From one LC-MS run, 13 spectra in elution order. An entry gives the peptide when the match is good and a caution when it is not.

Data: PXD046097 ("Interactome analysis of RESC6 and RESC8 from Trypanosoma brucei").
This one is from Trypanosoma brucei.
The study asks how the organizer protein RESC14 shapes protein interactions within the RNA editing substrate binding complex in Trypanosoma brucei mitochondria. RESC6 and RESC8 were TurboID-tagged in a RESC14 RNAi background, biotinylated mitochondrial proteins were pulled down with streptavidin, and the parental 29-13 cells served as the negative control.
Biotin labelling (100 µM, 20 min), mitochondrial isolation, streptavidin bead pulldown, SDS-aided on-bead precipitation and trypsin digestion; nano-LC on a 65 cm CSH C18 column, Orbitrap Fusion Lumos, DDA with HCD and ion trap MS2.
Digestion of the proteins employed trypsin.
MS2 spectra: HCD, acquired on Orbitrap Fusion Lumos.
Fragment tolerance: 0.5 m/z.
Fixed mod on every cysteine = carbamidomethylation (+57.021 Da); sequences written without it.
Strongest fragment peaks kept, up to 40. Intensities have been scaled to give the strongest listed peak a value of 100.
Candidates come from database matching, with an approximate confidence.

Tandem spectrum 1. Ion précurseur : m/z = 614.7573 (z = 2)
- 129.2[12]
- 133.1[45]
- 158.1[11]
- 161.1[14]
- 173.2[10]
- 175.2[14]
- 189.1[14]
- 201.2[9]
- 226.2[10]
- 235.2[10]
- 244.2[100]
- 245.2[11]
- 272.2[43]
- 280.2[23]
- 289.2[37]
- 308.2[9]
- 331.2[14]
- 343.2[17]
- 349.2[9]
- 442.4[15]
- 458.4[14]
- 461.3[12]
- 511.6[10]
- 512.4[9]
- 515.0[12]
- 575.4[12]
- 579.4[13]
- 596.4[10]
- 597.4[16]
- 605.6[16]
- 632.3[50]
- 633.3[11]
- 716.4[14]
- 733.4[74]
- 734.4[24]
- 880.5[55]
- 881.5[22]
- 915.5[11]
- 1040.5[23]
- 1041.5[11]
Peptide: TSCFTGNGDNR [0.99]
Chemical formula: C47H73N17O20S
Explained intensity: 58%
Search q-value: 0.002
Cleavage: one end was not made by the enzyme
Peak assignments:
175.2  y1
289.2  y2
461.3  y4
575.4  y5
632.3  y6
733.4  y7
880.5  y8
1040.5  y9
189.1  b2
349.2  b3
597.4  b5
158.1  y1-NH3
272.2  y2-NH3
716.4  y7-NH3
331.2  b3-H2O
579.4  b5-H2O
161.1  a2
633.3  y6 13C
734.4  y7 13C
881.5  y8 13C
1041.5  y9 13C

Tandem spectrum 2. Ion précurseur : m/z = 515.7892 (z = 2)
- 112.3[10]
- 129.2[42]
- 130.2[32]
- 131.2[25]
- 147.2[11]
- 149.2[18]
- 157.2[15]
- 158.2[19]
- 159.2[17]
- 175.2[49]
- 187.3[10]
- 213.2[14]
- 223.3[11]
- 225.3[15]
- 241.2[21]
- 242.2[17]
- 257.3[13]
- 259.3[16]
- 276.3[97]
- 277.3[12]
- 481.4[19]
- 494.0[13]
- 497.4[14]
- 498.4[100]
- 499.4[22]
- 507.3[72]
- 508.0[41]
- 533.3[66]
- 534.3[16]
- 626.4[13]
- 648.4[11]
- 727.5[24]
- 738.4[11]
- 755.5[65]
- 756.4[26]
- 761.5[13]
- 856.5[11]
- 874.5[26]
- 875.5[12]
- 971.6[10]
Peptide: RLLDAGETR [0.99]
Chemical formula: C42H75N15O15
Explained intensity: 63%
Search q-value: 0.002
Cleavage: one end was not made by the enzyme
Peak assignments:
175.2  y1
276.3  y2
533.3  y5
648.4  y6
761.5  y7
874.5  y8
498.4  b4
626.4  b6
755.5  b7
856.5  b8
157.2  y1-H2O
158.2  y1-NH3
481.4  b4-NH3
738.4  b7-NH3
129.2  a1
727.5  a7
499.4  b4 13C
534.3  y5 13C
756.4  b7 13C
875.5  y8 13C

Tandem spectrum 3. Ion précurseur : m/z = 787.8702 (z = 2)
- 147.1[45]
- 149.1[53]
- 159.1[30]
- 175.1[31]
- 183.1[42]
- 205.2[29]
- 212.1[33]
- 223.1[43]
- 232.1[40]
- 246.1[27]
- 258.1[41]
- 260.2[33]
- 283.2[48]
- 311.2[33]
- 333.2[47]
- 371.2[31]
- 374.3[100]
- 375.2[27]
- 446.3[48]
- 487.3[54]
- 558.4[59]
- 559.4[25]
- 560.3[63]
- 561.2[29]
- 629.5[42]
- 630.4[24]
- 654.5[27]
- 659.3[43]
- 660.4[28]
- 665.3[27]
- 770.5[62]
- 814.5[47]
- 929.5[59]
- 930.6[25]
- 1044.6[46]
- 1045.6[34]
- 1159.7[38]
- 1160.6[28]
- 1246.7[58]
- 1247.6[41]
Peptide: EAGASDDN(+0.98)GQAAINIK [0.98]
Chemical formula: C63H103N19O28
Explained intensity: 56%
Peak assignments:
147.1  y1
260.2  y2
374.3  y3
487.3  y4
558.4  y5
629.5  y6
814.5  y8
929.5  y9
1044.6  y10
1159.7  y11
1246.7  y12
659.3  y13²⁺
258.1  b3
183.1  b2-H2O
311.2  b4-H2O
375.2  y3 13C
559.4  y5 13C
930.6  y9 13C
1045.6  y10 13C
1160.6  y11 13C
1247.6  y12 13C

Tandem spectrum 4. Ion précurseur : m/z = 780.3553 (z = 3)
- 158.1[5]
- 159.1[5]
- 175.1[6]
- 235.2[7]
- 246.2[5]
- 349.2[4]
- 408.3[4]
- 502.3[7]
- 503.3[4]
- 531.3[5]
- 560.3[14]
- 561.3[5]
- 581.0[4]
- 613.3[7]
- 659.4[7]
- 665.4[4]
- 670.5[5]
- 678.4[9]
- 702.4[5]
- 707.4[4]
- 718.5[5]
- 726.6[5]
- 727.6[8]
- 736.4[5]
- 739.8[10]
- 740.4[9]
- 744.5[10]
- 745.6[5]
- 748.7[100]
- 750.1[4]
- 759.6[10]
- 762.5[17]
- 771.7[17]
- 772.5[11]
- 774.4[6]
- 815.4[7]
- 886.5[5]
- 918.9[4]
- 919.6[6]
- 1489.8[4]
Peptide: CPEDPHNPYLTQAHFVCPR as its M+1 isotope [0.80]
Peak assignments:
175.1  y1
531.3  y4
678.4  y5
815.4  y6
408.3  y6²⁺
886.5  y7
918.9  y15²⁺
613.3  y15³⁺
502.3  b4
736.4  b6
762.5  b13²⁺
158.1  y1-NH3
774.4  precursor-H2O³⁺

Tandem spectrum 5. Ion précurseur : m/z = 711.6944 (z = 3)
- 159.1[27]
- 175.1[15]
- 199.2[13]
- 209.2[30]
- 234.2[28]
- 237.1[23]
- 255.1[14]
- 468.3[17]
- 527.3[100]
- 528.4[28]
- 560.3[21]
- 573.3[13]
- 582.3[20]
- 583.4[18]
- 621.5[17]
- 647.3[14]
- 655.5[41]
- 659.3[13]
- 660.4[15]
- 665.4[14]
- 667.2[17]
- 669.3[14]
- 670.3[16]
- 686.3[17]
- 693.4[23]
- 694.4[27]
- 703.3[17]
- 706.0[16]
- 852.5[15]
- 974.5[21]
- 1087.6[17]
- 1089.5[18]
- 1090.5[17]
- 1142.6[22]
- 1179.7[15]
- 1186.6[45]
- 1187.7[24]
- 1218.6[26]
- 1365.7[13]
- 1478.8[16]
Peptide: DRPVNSW(+31.99)SDEFLKPPVSK [0.85]
Chemical formula: C95H145N25O31
Explained intensity: 46%
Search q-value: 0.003
Peak assignments:
234.2  y2
527.3  y5
655.5  y6
621.5  y16³⁺
468.3  b4
582.3  b5
669.3  b6
974.5  b8
1089.5  b9
1218.6  b10
1365.7  b11
1478.8  b12
852.5  b14²⁺
255.1  b2-NH3
706.0  precursor-H2O³⁺
528.4  y5 13C

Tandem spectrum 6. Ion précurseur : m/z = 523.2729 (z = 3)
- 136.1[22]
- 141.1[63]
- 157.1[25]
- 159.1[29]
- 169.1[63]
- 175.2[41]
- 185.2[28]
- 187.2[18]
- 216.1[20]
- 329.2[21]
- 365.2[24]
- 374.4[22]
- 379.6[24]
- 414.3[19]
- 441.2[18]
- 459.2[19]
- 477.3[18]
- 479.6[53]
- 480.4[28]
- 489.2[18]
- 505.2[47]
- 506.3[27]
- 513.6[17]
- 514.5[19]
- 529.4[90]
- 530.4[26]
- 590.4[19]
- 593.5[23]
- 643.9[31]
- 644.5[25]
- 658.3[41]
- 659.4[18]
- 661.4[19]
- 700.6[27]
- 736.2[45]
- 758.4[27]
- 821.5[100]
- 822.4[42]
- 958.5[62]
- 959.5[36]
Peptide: PAITNLHYEPAWR [0.99]
Chemical formula: C73H106N20O19
Explained intensity: 69%
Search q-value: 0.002
Peak assignments:
175.2  y1
529.4  y4
658.3  y5
821.5  y6
958.5  y7
479.6  y7²⁺
593.5  y9²⁺
643.9  y10²⁺
700.6  y11²⁺
736.2  y12²⁺
169.1  b2
374.4  b7²⁺
157.1  y1-H2O
414.3  y3-H2O
141.1  a2
365.2  b4-H2O or b7-H2O²⁺
136.1  Y immonium
159.1  W immonium
530.4  y4 13C
659.4  y5 13C
822.4  y6 13C
959.5  y7 13C

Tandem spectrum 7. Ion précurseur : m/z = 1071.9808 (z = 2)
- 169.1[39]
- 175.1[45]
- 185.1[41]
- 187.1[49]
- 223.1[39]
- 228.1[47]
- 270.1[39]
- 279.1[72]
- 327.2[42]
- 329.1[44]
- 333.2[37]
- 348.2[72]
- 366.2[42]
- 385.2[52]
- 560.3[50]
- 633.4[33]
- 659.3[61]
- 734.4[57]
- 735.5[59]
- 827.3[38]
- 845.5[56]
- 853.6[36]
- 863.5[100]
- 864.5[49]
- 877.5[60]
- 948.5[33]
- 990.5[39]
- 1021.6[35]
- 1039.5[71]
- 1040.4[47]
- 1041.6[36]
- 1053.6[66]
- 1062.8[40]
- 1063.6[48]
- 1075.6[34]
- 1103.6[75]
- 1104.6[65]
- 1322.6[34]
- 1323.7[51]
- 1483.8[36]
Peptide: AEFREEDLIPDNSCFGDK as its M+1 isotope [0.90]
Chemical formula: C91H136N24O34S
Explained intensity: 27%
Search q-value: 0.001
Peak assignments:
827.3  y7
1039.5  y9
348.2  b3
633.4  b5
877.5  b7
990.5  b8
1103.6  b9
1062.8  precursor-H2O²⁺
1040.4  y9 13C
1104.6  b9 13C

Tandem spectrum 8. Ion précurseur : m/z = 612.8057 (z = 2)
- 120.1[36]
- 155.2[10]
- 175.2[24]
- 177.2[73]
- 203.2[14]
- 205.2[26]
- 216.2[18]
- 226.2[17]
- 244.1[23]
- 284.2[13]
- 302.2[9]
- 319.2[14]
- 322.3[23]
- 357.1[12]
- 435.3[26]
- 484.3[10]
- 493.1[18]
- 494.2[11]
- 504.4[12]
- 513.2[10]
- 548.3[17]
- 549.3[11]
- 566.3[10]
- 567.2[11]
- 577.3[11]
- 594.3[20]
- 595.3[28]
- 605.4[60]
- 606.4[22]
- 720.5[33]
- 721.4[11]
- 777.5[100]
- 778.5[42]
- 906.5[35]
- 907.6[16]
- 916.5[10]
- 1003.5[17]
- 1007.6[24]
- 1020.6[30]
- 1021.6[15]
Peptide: GFNEGN(+0.98)GLLFR [0.90]
Chemical formula: C55H81N15O17
Explained intensity: 68%
Peak assignments:
175.2  y1
322.3  y2
435.3  y3
548.3  y4
605.4  y5
720.5  y6
777.5  y7
906.5  y8
1020.6  y9
205.2  b2
319.2  b3
1003.5  y9-NH3
302.2  b3-NH3
177.2  a2
120.1  F immonium
606.4  y5 13C
721.4  y6 13C
778.5  y7 13C
907.6  y8 13C
1021.6  y9 13C

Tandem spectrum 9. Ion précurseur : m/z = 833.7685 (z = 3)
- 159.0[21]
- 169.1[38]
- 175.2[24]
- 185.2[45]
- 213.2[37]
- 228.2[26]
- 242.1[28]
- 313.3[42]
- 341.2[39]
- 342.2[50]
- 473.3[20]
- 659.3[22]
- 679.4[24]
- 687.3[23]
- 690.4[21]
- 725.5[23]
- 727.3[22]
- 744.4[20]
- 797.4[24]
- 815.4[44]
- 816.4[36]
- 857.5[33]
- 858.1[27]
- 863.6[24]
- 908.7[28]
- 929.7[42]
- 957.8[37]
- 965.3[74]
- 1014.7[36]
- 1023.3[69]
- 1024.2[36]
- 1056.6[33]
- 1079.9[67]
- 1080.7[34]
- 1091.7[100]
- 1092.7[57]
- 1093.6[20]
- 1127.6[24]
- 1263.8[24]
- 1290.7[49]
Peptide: SGPVIMVAKEEHEPMDVTLFIR as its M+1 isotope [0.90]
Chemical formula: C111H180N28O33S2
Explained intensity: 34%
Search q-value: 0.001
Peak assignments:
175.2  y1
863.6  y7
1091.7  y9
679.4  y11²⁺
957.8  y16²⁺
1023.3  y17²⁺
1079.9  y18²⁺
242.1  b3
341.2  b4
727.3  a8
1092.7  y9 13C

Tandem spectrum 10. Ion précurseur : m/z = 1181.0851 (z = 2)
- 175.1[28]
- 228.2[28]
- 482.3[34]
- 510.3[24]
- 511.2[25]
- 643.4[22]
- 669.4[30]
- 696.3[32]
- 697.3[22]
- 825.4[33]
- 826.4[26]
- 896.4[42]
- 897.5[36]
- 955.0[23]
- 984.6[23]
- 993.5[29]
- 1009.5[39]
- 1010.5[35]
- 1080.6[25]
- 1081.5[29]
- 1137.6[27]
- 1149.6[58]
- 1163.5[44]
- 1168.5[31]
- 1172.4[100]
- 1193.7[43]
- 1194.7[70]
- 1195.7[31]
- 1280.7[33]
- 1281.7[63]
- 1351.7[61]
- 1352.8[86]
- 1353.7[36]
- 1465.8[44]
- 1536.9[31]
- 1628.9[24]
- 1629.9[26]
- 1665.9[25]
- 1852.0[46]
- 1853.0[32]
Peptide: LSDGHGEEAIASPLSTAYWISR as its M+1 isotope [0.90]
Chemical formula: C104H158N28O35
Explained intensity: 40%
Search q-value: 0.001
Peak assignments:
175.1  y1
1193.7  y10
1280.7  y11
1351.7  y12
510.3  b5
696.3  b7
825.4  b8
1009.5  b10
1080.6  b11
993.5  b19²⁺
1149.6  b12-H2O
984.6  b19-H2O²⁺
482.3  a5
896.4  b9 or y7
1172.4  precursor-NH3²⁺

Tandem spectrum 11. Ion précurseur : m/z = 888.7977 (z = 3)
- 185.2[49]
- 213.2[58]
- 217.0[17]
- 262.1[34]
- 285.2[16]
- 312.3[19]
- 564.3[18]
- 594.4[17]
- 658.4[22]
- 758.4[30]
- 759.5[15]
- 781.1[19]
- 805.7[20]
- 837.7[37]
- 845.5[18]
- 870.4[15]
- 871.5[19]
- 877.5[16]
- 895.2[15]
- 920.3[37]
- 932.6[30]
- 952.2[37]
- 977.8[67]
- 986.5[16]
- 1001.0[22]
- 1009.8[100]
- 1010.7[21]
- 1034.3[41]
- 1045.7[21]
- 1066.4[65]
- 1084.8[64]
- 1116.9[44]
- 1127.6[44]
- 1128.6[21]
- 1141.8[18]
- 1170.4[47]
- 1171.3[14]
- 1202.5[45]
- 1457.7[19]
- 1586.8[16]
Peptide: VIVANPVSALLESGADPDEKPVEGEK as its M+1 isotope [0.50]; alternatively VIVAN(+0.98)PVSALLESGADPDEKPVEGEK [0.10]
A deamidated peptide is hard to tell from a heavier isotope of the unmodified one.
Peak assignments under the best match:
658.4  y6
1127.6  y10
564.3  y10²⁺
1457.7  y14
1586.8  y15
986.5  y19²⁺
213.2  b2
312.3  b3
594.4  b6
185.2  a2
1128.6  y10 13C

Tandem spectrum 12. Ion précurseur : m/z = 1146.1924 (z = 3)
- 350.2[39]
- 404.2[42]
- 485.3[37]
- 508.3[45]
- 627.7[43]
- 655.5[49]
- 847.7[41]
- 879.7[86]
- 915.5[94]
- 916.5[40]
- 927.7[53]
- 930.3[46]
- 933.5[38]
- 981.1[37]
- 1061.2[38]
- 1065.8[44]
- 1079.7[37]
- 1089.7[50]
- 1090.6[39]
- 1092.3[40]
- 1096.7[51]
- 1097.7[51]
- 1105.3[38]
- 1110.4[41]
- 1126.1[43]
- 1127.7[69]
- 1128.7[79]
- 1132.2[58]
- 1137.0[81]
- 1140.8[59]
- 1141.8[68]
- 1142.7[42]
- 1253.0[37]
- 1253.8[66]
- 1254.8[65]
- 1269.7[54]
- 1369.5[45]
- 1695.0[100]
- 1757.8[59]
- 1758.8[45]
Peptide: YEGWYSISDESFLTPQNITDGVDKDGNPCK as its M+1 isotope [0.25]; alternatively YEGWYSISDESFLTPQN(+0.98)ITDGVDKDGNPCK [0.20]; alternatively YEGWYSISDESFLTPQNITDGVDKDGN(+0.98)PCK [0.10]
A deamidated peptide is hard to tell from a heavier isotope of the unmodified one.
Peak assignments under the best match:
404.2  y3
933.5  y8
1089.7  y10
1757.8  y16
879.7  y16²⁺
930.3  y17²⁺
1369.5  y25²⁺
350.2  b3
1090.6  y10 13C
1758.8  y16 13C

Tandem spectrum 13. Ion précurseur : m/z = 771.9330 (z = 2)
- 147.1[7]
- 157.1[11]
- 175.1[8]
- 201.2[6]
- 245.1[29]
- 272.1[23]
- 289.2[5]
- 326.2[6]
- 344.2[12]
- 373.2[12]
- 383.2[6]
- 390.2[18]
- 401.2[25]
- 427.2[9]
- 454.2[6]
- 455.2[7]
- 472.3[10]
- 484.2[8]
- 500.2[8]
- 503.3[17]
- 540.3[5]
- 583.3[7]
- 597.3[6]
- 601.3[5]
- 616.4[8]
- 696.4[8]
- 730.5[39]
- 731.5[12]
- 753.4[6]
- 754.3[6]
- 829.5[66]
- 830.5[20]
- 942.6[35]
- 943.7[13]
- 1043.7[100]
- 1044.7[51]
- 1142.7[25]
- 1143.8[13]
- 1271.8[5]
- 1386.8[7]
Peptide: RVIDDN(+0.98)VETLLVR [0.70]; alternatively RVIDDNVETLLVR as its M+1 isotope [0.05]
A deamidated peptide is hard to tell from a heavier isotope of the unmodified one.
Peak assignments under the best match:
175.1  y1
500.2  y4
601.3  y5
730.5  y6
829.5  y7
1386.8  y12
484.2  b4
942.6  b8
1043.7  b9
157.1  y1-H2O
583.3  y5-H2O
696.4  b6-H2O
731.5  y6 13C
830.5  y7 13C
943.7  b8 13C
1044.7  b9 13C